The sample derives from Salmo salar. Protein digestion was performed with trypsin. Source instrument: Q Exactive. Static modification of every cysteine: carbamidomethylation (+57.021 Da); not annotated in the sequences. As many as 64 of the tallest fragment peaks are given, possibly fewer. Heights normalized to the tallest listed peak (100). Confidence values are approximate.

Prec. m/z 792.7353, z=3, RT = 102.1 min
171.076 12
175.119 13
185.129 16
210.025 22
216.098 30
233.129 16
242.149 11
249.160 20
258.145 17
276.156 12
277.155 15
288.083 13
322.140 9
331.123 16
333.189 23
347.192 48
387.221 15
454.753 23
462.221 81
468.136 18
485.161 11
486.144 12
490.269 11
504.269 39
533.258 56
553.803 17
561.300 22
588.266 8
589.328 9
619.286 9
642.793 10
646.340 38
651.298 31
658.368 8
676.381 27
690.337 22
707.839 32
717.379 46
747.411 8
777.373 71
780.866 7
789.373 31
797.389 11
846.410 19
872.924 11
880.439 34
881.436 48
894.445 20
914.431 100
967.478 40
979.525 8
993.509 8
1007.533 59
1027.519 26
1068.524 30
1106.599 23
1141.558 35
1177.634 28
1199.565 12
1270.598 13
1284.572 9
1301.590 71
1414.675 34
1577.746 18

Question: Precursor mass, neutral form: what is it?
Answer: Subtract 1.00728 from the m/z and multiply the result by 3: 2375.184 Da.

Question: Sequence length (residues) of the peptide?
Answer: 22 residues.

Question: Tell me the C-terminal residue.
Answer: Lysine, written K.

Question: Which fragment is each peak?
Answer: 185.129 = AL internal; 216.098 = TN internal; 242.149 = AVA internal; 258.145 = y2-H2O; 276.156 = y2; 322.140 = SYA internal; 347.192 = y3; 387.221 = b7++; 462.221 = y4; 504.269 = b9++; 533.258 = y5; 553.803 = b10++; 589.328 = b11++; 646.340 = y6; 658.368 = b6-H2O; 676.381 = b6; 717.379 = y7; 880.439 = y8; 967.478 = y9; 1007.533 = b9; 1068.524 = y10; 1106.599 = b10; 1177.634 = b11; 1199.565 = y11; 1270.598 = y12

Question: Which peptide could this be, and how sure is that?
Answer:
1. LPHLTNPYAVAMTSYALAN[Deamidated]AEK | 0.99

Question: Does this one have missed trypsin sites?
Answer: No.

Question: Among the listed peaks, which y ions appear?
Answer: y2, y3, y4, y5, y6, y7, y8, y9, y10, y11 and y12.

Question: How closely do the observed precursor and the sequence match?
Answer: The m/z calculates to 792.7350, so the error is +0.4 ppm.

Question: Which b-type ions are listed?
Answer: b6, b7, b9, b10 and b11.